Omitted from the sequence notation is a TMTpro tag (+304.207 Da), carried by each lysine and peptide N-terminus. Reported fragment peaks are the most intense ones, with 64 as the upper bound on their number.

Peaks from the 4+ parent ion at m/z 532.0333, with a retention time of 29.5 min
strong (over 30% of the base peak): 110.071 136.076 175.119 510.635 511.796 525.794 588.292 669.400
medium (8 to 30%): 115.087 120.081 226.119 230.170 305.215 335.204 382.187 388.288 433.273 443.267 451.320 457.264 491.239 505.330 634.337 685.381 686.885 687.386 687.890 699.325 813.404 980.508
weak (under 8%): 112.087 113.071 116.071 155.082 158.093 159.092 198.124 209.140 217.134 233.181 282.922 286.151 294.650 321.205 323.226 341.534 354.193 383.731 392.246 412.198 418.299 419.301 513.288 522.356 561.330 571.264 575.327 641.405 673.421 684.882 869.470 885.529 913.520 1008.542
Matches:
1. QVHPFHVYPQPGMQR 0.99
Monoisotopic mass: 2124.1012 Da
Mass error: +1.4 ppm
Intensity explained: 59%
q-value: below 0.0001
Protein match: BAG family molecular chaperone regulator 3 (BAG3, O95817)
Protein positions: 107-121
Neutral mass: 2124.104 Da
Order not shown by the fragments: V2-H3, P9-Q10, G12-Q14
Fragment ions: 175.119 is y1, 491.239 is y4, 588.292 is y5, 294.650 is y5²⁺, 813.404 is y7, 433.273 is b1, 669.400 is b3, 335.204 is b3²⁺, 383.731 is b4²⁺, 913.520 is b5, 457.264 is b5²⁺, 525.794 is b6²⁺, 575.327 is b7²⁺, 158.093 is y1-NH3, 286.151 is y2-NH3, 571.264 is y5-NH3, 699.325 is y6-NH3, 641.405 is a3, 885.529 is a5, 155.082 is internal-PG, 198.124 is internal-PQ-CO, 226.119 is internal-PQ, 382.187 is internal-HPF, 110.071 is H immonium, 112.087 is R-NH3 immonium, 120.081 is F immonium, 136.076 is Y immonium, 305.215 is tag ion

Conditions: The sample comes from Homo sapiens. Conditions of this sample: strain: LNCaP; material: nuclear lysate. Protease used: trypsin. Fragmentation: HCD; instrument: Orbitrap Exploris 480.